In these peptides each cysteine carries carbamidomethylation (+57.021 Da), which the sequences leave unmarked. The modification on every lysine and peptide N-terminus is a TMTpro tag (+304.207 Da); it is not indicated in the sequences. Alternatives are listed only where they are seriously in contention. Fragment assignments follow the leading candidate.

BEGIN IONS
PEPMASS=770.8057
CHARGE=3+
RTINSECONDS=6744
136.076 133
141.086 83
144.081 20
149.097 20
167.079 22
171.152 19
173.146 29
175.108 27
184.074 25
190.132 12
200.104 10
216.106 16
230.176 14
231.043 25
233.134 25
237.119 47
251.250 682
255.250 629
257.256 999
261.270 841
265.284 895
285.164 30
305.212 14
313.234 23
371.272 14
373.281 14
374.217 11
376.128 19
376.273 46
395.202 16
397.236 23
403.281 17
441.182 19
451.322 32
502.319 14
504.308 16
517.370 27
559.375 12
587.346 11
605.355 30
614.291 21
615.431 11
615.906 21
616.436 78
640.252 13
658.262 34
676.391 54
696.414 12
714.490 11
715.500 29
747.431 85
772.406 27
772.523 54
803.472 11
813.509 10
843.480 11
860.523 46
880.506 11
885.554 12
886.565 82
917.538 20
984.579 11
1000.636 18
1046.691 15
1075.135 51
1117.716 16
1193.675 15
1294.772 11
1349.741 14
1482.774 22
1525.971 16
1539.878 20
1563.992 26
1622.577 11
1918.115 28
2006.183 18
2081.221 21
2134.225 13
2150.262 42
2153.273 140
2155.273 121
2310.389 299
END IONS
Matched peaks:
451.322  y1
1046.691  y3
1117.716  y4
559.375  y4^2
615.906  y5^2
1563.992  y8
504.308  b3
605.355  b4
676.391  b5
747.431  b6
860.523  b7
917.538  b8
1193.675  b10
1918.115  y13-17
587.346  b4-18
2310.389  parent
136.076  imm. Y
305.212  cleaved tag
Match: AAGTAALGYLAYKK
ID confidence: 90%
Chemical formula: C89[13C]21H179N19[15N]6O27 | Theoretical neutral mass: 2309.3929 Da | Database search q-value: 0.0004 | Measured neutral mass: 2309.395 Da | Specificity: one end was not made by the enzyme | Order not shown by the fragments: A1-G3, Y12-K13

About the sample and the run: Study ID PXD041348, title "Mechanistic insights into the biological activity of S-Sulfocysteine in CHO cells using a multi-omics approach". This sample is of Cricetulus griseus origin. Experimental condition: run type: fraction series; strain: CHO-K1 GS; material: cells; extract: tryptic peptides, high pH reversed-phase fraction; fraction: fraction 4. For digestion, trypsin was used. Measurements were performed with timsTOF Pro as the instrument.